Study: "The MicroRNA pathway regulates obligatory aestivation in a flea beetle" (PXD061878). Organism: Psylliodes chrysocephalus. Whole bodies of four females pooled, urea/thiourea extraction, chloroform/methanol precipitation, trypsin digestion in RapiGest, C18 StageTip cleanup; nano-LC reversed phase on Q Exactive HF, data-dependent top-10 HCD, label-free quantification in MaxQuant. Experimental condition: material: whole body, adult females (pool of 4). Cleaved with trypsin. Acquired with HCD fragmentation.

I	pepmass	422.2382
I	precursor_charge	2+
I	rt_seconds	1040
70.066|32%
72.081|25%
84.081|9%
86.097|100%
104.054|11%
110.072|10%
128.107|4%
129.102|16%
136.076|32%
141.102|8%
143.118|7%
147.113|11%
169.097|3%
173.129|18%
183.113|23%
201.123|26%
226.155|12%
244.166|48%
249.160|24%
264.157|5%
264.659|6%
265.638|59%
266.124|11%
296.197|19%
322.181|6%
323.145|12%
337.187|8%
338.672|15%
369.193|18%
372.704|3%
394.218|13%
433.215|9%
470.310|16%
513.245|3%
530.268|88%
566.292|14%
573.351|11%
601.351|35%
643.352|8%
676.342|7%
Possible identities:
1. VTIPSGNR (98%)
Formula: C35H62N12O12
Bond coverage: 4 of 7
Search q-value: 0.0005
From protein: Uncharacterized protein (PSYICH_LOCUS15750, A0A9P0GN27)
Position in protein: 41-48
Taxon: Psylliodes chrysocephalus
Marked peaks: 433.215 (y4) | 530.268 (y5) | 265.638 (y5^2) | 643.352 (y6) | 322.181 (y6^2) | 372.704 (y7^2) | 201.123 (b2) | 513.245 (y5-17) | 183.113 (b2-18) | 296.197 (b3-18) | 173.129 (a2) | 70.066 (P immonium) | 72.081 (V immonium) | 86.097 (L/I immonium)